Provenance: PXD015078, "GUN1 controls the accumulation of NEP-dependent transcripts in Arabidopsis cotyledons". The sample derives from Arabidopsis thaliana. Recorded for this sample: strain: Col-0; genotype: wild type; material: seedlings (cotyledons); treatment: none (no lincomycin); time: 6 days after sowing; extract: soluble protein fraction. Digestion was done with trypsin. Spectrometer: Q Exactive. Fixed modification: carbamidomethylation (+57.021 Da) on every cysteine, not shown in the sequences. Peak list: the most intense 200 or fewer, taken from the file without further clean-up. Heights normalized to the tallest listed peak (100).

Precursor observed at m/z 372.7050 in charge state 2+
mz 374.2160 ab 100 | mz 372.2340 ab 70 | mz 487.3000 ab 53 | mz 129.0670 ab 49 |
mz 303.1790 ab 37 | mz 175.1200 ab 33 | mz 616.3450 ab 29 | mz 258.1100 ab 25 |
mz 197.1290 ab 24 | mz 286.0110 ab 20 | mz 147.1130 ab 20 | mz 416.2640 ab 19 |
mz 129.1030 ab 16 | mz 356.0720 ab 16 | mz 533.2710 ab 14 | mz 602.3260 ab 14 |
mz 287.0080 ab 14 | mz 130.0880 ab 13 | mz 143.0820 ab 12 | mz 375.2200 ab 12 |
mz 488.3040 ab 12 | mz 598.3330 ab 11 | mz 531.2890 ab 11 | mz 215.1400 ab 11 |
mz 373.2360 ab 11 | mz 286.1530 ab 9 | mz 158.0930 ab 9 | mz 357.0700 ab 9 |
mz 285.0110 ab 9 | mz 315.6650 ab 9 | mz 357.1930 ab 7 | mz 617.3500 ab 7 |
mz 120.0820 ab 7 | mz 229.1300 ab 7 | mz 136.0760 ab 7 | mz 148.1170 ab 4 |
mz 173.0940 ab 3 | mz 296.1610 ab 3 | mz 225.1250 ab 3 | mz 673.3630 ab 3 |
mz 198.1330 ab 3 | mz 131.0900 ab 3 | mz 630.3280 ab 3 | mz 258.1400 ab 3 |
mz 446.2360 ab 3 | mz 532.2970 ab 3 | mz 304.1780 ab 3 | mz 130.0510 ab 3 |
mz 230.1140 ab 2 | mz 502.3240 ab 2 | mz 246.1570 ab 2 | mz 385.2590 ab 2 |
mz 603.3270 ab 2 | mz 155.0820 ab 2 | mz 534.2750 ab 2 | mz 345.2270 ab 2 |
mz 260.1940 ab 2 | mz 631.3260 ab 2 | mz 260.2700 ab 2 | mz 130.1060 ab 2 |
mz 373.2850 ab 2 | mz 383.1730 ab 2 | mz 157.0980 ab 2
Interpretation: GAEIAGAR
ID confidence: 75%
Next best: none of these (confidence 25%)
Observed mass: 743.395 Da
Fragment ions:
  129.0670 b2
  158.0930 y1-NH3
  175.1200 y1
  229.1300 y2-NH3
  230.1140 a3
  246.1570 y2
  258.1100 b3
  286.1530 y3-NH3
  303.1790 y3
  357.1930 y4-NH3
  487.3000 y5
  488.3040 y5 13C
  598.3330 y6-H2O
  616.3450 y6
  617.3500 y6 13C